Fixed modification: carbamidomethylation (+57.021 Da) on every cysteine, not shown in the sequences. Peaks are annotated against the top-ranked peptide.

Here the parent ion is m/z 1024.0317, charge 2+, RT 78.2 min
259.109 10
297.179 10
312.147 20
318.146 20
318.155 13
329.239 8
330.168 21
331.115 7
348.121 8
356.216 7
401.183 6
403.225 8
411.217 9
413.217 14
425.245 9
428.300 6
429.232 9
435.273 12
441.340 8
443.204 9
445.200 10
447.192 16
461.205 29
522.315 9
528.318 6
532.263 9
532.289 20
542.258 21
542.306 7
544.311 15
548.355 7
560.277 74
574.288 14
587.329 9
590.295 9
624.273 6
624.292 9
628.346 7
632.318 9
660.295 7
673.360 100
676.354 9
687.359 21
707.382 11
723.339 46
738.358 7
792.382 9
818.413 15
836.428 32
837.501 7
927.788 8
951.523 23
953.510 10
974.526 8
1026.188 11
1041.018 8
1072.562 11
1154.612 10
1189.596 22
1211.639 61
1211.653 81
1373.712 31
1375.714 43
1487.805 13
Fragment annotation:
435.273 → y3
548.355 → y4
951.523 → y8
1211.639 → y10
1487.805 → y12
330.168 → b3
461.205 → b4
560.277 → b5
673.360 → b6
836.428 → b7
443.204 → b4-H2O
542.258 → b5-H2O
818.413 → b7-H2O
318.146 → int SMV
348.121 → int ESM
447.192 → int ESMV
Putative peptide: IESMVIYPYNTSTIFLR
P(correct): 99%
Next best: none
Calculated monoisotopic mass: 2046.0496 Da
Error: -0.4 ppm
Share of listed intensity explained: 42%
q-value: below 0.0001
Protein match: Candidate alpha-glycosyltransferase Glycosyltransferase family 4 (Fjoh_0340, A5FN35)
Location: 78-94
Neutral mass: 2046.049 Da
Order not fixed by the main ion series: I1-S3, P8-Y9, N10-T13, F15-R17

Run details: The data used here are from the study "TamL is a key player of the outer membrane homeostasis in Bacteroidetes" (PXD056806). The sample was obtained from Flavobacterium johnsoniae. Experimental condition: medium: CYE medium. The peptides result from digestion with trypsin. Spectra were acquired on timsTOF Pro.